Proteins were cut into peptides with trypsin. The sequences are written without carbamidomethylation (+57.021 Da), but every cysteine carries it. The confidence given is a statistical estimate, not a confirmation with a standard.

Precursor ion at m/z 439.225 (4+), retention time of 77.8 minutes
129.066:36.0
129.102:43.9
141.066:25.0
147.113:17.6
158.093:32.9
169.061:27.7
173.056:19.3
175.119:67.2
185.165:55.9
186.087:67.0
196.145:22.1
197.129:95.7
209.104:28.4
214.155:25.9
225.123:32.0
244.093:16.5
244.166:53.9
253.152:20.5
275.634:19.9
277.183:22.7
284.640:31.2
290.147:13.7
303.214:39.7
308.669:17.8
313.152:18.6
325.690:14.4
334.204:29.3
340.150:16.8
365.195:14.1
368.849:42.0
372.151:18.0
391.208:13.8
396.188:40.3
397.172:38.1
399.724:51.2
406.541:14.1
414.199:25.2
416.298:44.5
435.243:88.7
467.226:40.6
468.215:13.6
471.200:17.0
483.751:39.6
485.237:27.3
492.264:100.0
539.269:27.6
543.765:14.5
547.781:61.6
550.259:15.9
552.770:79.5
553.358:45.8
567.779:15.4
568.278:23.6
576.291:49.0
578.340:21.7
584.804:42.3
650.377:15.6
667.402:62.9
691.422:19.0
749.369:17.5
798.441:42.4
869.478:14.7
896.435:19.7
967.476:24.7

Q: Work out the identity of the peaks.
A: 175.119: y1 +R, 303.214: y2 +K, 416.298: y3 +I, 553.358: y4 +H, 277.183: y4^2, 667.402: y5 +N, 334.204: y5^2, 798.441: y6 +M, 399.724: y6^2, 869.478: y7 +A, 435.243: y7^2, 492.264: y8^2 +N, 584.804: y10^2 +GQ, 414.199: b4, 485.237: b5 +A, 158.093: y1-NH3, 650.377: y5-NH3, 325.690: y5-NH3^2, 391.208: y6-NH3^2, 483.751: y8-NH3^2, 547.781: y9-NH3^2, 576.291: y10-NH3^2, 225.123: b2-NH3, 340.150: b3-NH3, 396.188: b4-H2O, 397.172: b4-NH3, 467.226: b5-H2O, 568.278: b6-H2O, 214.155: a2, 129.066: internal-GA, 173.056: internal-DG, 186.087: internal-GQ, 244.093: internal-DGA, 365.195: internal-NHI

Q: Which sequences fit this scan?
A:
- QIDGATGQNAMNHIKR	very strong

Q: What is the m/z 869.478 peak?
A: The peak at m/z 869.478 comes from y7, that is, the last 7 residues (AMNHIKR), charge 1+.